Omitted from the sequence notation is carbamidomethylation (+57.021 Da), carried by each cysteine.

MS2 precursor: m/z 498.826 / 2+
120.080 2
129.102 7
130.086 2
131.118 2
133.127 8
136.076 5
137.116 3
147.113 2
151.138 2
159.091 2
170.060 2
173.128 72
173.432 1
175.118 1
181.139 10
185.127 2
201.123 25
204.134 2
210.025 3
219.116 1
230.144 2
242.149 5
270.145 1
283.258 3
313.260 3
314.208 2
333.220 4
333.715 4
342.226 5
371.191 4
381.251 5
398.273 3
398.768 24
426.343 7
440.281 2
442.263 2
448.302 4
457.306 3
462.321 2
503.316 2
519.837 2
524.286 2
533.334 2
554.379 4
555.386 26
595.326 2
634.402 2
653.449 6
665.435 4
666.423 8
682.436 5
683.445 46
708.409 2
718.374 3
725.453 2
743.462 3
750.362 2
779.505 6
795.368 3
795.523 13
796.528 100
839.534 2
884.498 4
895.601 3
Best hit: TVLQEIK(+4.03)R(+6.02)
Assignment confidence: 0.99
Monoisotopic mass: 995.6373 Da
Matched intensity: 75%
Bond coverage: 7 of 7
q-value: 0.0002
Protein match: PHD finger protein 6 (PHF6, Q8IWS0)
Species: Homo sapiens
Residues the ladder does not order: none
Identified fragments:
173.128  a2
181.139  y1
201.123  b2
242.149  int LQ
313.260  y2
314.208  b3
333.220  y5-18^2
333.715  y5-17^2
342.226  y5^2
371.191  int LQE
398.768  y6^2
426.343  y3
442.263  b4
448.302  y7^2
503.316  int QEIK(+4.03)
555.386  y4
665.435  y5-18
666.423  y5-17
683.445  y5
779.505  y6-17
796.528  y6
895.601  y7

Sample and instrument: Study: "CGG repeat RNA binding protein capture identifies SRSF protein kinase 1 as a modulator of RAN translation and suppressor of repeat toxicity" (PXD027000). This sample is of Homo sapiens origin. Proteins were digested with trypsin. Spectra from Orbitrap Fusion, fragmentation method HCD.